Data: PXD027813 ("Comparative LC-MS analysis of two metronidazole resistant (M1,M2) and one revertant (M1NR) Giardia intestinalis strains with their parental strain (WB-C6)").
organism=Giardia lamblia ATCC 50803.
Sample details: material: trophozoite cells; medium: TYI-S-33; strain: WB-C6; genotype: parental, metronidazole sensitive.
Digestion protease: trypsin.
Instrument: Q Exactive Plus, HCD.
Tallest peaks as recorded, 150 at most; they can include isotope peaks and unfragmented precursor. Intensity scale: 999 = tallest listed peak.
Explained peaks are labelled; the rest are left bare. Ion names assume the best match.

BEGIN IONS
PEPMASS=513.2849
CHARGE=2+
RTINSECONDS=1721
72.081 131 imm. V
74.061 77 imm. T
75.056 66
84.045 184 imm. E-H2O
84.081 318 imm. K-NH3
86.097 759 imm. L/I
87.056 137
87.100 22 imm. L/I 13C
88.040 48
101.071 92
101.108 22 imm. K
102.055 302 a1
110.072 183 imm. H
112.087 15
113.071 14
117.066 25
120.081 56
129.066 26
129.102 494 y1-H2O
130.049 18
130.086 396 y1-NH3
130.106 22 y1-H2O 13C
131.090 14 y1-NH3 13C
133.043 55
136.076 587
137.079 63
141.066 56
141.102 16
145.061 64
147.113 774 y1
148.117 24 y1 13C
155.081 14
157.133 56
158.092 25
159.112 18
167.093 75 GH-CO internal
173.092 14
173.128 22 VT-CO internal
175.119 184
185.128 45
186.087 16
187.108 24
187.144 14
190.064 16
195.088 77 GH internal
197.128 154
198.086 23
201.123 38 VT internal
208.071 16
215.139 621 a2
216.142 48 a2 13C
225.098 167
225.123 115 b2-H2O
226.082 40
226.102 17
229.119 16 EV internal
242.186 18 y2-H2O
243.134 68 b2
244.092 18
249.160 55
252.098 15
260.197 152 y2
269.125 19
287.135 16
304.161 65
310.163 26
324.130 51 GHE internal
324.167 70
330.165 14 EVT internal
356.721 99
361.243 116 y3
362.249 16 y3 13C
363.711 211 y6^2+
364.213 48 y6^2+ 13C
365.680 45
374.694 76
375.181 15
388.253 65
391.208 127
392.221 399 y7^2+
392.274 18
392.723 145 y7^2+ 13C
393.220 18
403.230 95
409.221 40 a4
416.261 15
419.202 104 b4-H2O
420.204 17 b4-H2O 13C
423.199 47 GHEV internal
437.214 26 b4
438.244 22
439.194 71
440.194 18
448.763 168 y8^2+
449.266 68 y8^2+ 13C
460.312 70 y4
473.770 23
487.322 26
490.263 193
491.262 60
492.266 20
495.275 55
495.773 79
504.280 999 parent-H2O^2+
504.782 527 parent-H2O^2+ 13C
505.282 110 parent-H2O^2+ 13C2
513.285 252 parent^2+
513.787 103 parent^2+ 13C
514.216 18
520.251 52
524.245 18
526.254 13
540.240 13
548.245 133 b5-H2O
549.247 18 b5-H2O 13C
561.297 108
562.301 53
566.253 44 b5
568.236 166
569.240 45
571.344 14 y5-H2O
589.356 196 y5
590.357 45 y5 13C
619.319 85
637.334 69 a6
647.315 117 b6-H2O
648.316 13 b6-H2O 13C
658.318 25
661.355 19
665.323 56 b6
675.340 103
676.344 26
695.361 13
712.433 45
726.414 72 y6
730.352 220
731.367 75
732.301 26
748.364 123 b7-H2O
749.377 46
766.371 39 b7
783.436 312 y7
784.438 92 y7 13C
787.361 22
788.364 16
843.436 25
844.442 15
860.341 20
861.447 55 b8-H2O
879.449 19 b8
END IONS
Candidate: ELGHEVTLK
Assignment confidence: very high
Other possibilities: nothing close
Mods: none
Calculated monoisotopic mass: 1024.5553 Da
Mass error: -0.1 ppm
Bond coverage: 8 of 8
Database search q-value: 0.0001
From protein: 40S ribosomal protein S6 (GL50803_0014620, A8B6L8)
Organism: Giardia intestinalis
Precursor neutral mass: 1024.555 Da
Residues whose order the peaks leave open: none